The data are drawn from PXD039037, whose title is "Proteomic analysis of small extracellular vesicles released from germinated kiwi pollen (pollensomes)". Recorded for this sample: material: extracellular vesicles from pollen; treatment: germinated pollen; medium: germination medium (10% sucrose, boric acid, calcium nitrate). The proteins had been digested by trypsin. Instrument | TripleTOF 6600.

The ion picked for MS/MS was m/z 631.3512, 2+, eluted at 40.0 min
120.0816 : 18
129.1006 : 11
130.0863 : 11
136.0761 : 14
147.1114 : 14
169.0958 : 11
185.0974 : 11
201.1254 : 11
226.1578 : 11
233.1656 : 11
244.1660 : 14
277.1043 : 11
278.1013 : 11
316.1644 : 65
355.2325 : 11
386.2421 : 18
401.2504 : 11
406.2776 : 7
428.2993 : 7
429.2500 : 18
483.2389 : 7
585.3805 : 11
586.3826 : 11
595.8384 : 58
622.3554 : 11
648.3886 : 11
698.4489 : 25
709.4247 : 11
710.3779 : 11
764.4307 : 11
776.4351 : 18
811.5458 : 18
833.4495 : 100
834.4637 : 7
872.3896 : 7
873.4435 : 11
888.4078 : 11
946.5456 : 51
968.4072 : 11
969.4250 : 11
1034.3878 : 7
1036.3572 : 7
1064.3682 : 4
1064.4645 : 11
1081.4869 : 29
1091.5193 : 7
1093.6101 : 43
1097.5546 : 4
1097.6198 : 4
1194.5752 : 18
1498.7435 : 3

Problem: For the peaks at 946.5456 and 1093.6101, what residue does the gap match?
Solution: The step is 147.0645; phenylalanine (F) has residue mass 147.0684 and matches it.

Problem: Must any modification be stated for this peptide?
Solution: Modifications to report: none.

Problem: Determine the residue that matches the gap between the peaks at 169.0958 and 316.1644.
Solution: The difference is 147.0686, which corresponds to phenylalanine (F), residue mass 147.0684.

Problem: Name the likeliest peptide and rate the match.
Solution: {"APFLGQLMSAVK": 0.99}

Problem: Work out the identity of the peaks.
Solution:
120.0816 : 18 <immonium F>
129.1006 : 11 <y1-H2O>
130.0863 : 11 <y1-NH3>
136.0761 : 14 <none>
147.1114 : 14 <y1>
169.0958 : 11 <b2>
185.0974 : 11 <none>
201.1254 : 11 <none>
226.1578 : 11 <none>
233.1656 : 11 <none>
244.1660 : 14 <none>
277.1043 : 11 <none>
278.1013 : 11 <none>
316.1644 : 65 <b3>
355.2325 : 11 <none>
386.2421 : 18 <y4-H2O>
401.2504 : 11 <none>
406.2776 : 7 <none>
428.2993 : 7 <none>
429.2500 : 18 <b4>
483.2389 : 7 <none>
585.3805 : 11 <none>
586.3826 : 11 <none>
595.8384 : 58 <y11++>
622.3554 : 11 <precursor-H2O++>
648.3886 : 11 <none>
698.4489 : 25 <none>
709.4247 : 11 <none>
710.3779 : 11 <b7-NH3>
764.4307 : 11 <none>
776.4351 : 18 <y7>
811.5458 : 18 <none>
833.4495 : 100 <y8>
834.4637 : 7 <none>
872.3896 : 7 <none>
873.4435 : 11 <none>
888.4078 : 11 <none>
946.5456 : 51 <y9>
968.4072 : 11 <none>
969.4250 : 11 <none>
1034.3878 : 7 <none>
1036.3572 : 7 <none>
1064.3682 : 4 <none>
1064.4645 : 11 <none>
1081.4869 : 29 <none>
1091.5193 : 7 <none>
1093.6101 : 43 <y10>
1097.5546 : 4 <none>
1097.6198 : 4 <none>
1194.5752 : 18 <none>
1498.7435 : 3 <none>

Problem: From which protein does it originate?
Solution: Sucrose transport protein (CEY00_Acc05156, A0A2R6RP91), residues 260 to 271 (shared; other genes: 1).

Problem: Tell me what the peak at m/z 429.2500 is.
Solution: The peak at m/z 429.2500 comes from b4, that is, the first 4 residues (APFL), charge 1+.